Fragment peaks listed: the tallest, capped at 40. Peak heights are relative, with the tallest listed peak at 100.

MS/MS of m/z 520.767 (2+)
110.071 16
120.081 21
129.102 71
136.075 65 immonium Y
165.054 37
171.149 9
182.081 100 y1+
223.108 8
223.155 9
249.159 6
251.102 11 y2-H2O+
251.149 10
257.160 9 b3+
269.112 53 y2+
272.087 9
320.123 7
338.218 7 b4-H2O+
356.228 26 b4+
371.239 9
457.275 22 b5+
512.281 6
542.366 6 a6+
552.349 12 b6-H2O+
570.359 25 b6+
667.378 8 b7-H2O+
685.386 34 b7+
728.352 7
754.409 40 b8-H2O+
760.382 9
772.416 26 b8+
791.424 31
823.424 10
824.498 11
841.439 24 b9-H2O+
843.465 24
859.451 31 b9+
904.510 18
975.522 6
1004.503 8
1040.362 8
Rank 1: AGKVTIDSSY (99%)
Modified residues: none
Molecular formula: C45H73N11O17
Matched intensity: 59%
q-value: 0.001
Precursor neutral mass: 1039.519 Da
Order not shown by the fragments: A1-K3

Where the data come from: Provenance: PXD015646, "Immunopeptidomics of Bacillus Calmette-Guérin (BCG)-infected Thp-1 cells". Sample details: organism: Homo sapiens infected with Mycobacterium bovis BCG; strain: THP-1; material: macrophage-like cells (PMA-differentiated); treatment: infection with BCG-GFP; extract: HLA class I-bound peptides (W6/32 immunoprecipitation); fraction: pooled even HPLC fractions. Undigested sample; no protease applied. Analysis was carried out on Orbitrap Fusion Lumos.